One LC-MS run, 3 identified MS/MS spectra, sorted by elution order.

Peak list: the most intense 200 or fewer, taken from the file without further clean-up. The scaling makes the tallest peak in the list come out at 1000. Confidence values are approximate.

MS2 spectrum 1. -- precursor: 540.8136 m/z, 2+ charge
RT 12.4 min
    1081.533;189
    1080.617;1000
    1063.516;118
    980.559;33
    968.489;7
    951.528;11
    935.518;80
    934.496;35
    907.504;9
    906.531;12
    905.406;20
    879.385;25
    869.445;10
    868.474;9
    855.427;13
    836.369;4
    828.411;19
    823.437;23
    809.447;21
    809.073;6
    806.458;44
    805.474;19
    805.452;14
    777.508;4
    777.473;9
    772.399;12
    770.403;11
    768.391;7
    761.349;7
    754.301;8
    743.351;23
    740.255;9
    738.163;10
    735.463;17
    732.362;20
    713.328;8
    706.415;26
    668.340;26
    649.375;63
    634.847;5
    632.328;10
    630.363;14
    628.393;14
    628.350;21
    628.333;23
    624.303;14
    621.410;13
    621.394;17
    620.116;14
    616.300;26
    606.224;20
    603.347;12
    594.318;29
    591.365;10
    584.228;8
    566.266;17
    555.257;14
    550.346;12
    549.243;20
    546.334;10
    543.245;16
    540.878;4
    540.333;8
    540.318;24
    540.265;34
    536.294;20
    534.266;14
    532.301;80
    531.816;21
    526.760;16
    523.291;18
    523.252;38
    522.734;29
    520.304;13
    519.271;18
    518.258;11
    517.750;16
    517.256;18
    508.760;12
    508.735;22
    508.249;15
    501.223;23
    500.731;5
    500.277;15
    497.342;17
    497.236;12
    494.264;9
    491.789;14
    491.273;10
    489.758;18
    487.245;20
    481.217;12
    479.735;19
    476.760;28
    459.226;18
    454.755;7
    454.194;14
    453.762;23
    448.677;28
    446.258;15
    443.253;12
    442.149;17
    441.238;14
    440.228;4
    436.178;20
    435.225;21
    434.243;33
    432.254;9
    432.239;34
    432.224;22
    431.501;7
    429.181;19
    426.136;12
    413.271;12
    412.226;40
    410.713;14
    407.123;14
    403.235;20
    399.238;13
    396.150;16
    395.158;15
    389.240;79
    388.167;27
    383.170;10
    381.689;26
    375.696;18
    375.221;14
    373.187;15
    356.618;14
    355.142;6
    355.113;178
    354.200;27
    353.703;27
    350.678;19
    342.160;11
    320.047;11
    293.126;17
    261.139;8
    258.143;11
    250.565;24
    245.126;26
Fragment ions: y3 (375.221) | y4 (432.239) | b3 (399.238) | b4 (536.294) | b5 (649.375) | b6++ (353.703) | b7 (805.474) | b7++ (403.235) | b8 (934.496) | y2-H2O (258.143) | b4-NH3 (519.271) | a7 (777.473) | precursor-H2O++ (531.816) | precursor-NH3++ (532.301) | precursor (1080.617)
Proposed sequence: LREHLGVEK
Chance of being right: 90%
Precursor mass error: +3.6 ppm | Intensity explained: 35% | Source protein: Proline iminopeptidase (CCNA_01285, A0A0H3C7R9)

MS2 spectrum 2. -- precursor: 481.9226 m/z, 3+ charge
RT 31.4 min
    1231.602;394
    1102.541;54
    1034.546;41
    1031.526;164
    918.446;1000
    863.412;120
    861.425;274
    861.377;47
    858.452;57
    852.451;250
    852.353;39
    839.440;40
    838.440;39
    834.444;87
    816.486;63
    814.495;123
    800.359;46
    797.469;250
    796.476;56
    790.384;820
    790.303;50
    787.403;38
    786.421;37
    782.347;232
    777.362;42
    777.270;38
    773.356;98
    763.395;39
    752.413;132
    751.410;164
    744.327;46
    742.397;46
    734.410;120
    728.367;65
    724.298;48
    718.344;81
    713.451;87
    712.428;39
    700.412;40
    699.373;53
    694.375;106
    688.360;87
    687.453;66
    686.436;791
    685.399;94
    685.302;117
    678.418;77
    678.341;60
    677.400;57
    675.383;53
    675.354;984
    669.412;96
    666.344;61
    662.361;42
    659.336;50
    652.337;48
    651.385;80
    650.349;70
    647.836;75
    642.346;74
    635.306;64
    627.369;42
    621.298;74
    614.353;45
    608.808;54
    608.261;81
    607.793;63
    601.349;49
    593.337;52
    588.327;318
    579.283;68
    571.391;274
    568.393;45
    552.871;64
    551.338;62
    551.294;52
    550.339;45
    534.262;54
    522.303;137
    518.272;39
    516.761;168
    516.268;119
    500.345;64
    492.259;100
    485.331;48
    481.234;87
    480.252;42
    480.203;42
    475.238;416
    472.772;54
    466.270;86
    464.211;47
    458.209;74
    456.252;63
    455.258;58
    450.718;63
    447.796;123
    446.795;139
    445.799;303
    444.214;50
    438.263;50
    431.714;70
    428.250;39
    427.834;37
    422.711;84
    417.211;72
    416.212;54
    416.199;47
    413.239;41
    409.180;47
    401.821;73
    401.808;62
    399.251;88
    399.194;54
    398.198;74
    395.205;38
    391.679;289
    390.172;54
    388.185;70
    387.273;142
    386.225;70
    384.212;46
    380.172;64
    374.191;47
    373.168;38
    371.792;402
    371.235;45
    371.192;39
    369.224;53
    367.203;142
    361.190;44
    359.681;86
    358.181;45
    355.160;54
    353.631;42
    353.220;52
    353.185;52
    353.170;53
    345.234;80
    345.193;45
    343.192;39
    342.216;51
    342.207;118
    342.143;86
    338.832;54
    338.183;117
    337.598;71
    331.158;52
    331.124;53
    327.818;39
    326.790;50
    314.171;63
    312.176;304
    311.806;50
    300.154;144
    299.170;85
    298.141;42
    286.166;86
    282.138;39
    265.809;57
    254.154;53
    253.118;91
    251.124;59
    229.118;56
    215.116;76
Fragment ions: y2 (312.176) | y3 (475.238) | y4 (588.327) | y5 (675.354) | y5++ (338.183) | y6 (790.384) | y7 (861.425) | y8 (918.446) | y9 (1031.526) | y9++ (516.268) | y11 (1231.602) | b3 (342.207) | b4 (413.239) | y3-NH3 (458.209) | y6-NH3 (773.356) | y8-H2O++ (450.718) | y11-NH3++ (607.793) | b8-H2O (751.410) | b9-H2O (838.440) | int VEA (300.154) | int GADS (331.124) | int EALG (371.192) | b8-H2O M+1 (752.413) | b9-H2O M+1 (839.440)
Proposed sequence: LVEALGADSLYHR
Chance of being right: 99%
Precursor mass error: -4.0 ppm | Intensity explained: 35% | Source protein: Ceramide hydroxylase (cerH, A0A0H3C677)
Probably co-isolated: EALTYIVR (2+), giving b3 (314.171) | y3 (387.273) | y4 (550.339) | y5 (651.385)

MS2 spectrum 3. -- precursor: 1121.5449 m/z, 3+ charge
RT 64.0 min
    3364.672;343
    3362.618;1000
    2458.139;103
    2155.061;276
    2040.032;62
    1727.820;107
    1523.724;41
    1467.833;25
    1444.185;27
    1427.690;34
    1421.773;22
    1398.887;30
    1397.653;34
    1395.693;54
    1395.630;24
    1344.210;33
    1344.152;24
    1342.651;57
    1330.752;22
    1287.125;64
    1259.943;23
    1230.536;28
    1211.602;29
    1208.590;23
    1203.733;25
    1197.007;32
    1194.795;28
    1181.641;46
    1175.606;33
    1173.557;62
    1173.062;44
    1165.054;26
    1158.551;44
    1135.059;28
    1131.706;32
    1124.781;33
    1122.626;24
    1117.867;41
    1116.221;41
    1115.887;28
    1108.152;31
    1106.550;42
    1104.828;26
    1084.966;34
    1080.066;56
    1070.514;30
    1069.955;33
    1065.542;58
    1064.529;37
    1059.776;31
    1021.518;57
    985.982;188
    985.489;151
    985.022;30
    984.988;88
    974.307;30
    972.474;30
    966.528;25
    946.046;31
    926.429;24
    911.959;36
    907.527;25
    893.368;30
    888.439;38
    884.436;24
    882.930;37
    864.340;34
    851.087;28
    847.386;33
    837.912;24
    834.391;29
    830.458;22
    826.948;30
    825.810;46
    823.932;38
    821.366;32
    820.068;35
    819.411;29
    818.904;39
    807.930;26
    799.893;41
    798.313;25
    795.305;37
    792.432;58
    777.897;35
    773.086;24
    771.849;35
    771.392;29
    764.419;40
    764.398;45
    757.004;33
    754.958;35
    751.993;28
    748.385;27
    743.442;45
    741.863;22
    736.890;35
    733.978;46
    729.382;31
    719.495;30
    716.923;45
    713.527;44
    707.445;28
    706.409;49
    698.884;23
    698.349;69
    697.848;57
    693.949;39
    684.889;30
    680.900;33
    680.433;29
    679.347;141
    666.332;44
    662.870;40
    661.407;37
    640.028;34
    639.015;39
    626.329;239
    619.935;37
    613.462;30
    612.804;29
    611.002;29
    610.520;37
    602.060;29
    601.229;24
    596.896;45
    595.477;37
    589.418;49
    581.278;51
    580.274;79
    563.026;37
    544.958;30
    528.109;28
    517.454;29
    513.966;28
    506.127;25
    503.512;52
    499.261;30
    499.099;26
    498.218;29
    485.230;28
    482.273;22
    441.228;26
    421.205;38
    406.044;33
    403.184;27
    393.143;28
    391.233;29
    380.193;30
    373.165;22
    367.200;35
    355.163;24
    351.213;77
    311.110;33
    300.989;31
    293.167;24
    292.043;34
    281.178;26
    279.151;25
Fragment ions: y5 (580.274) | y6 (679.347) | y7 (792.432) | y11 (1208.590) | y12++ (697.848) | y15++ (882.930) | b3 (380.193) | b5 (626.329) | b13++ (799.893) | b14 (1727.820) | b16++ (984.988) | b17 (2155.061) | b18++ (1106.550) | b20 (2458.139) | b22++ (1342.651) | b10-H2O++ (612.804) | precursor-NH3+++ (1115.887) | int NYD (393.143) | y5 M+1 (581.278) | y12++ M+1 (698.349) | b16++ M+1 (985.489) | precursor-NH3+++ M+1 (1116.221)
Proposed sequence: EHLVFPEINYDQIEQIWGMDIIVC[+57.0215]TTAK
Chance of being right: 90%
Precursor mass error: -7.0 ppm | Intensity explained: 23% | Source protein: Large ribosomal subunit protein uL5 (rplE, B8H4E6)

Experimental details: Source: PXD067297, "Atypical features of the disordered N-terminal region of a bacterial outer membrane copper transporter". The sample was prepared from Caulobacter vibrioides NA1000. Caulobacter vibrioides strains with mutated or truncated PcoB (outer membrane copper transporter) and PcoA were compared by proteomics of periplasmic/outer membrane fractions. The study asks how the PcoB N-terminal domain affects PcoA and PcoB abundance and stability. Recorded for this sample: strain: NA1000; medium: PYE. The enzyme used for digestion was trypsin. Tandem mass spectra were obtained on timsTOF Pro.